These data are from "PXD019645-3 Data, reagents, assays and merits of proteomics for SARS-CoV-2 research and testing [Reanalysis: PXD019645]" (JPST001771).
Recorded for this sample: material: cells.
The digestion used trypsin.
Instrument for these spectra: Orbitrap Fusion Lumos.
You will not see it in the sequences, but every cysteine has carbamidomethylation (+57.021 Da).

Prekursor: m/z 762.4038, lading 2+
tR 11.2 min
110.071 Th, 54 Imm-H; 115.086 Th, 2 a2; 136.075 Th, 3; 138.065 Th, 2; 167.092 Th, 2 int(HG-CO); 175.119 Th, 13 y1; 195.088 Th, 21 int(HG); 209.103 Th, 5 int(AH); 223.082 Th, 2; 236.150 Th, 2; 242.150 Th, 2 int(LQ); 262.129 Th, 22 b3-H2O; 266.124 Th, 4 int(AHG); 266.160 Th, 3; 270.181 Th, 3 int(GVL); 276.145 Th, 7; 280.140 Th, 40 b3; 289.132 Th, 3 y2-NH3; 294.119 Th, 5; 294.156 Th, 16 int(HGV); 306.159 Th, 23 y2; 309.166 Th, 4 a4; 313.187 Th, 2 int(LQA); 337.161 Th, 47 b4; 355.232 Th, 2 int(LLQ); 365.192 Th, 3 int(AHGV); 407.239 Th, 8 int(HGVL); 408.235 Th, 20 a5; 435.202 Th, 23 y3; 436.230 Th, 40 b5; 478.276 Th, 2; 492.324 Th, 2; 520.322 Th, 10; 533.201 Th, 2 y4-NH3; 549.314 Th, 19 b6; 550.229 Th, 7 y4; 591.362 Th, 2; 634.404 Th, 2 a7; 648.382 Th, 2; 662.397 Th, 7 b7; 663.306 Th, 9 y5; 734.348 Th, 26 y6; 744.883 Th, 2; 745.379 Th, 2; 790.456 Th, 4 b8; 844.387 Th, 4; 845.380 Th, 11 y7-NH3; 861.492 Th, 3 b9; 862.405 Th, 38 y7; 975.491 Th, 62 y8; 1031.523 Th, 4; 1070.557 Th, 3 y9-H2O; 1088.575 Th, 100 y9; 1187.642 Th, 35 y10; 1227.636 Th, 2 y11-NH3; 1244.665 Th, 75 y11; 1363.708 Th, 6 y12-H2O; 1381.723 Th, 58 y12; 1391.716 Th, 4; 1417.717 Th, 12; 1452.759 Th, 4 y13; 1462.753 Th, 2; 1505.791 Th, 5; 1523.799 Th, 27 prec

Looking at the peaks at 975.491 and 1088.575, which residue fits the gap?
For a gap of 113.084, the match is leucine or isoleucine (L/I), with residue mass 113.084.

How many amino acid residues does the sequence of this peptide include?
The peptide has 14 residues.

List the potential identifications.
AAHGVLLQALDEMR
Confidence in the match: 99%
Also possible: none

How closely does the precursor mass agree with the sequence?
+0.3 ppm, based on a calculated m/z of 762.4036.

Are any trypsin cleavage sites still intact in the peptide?
There are none.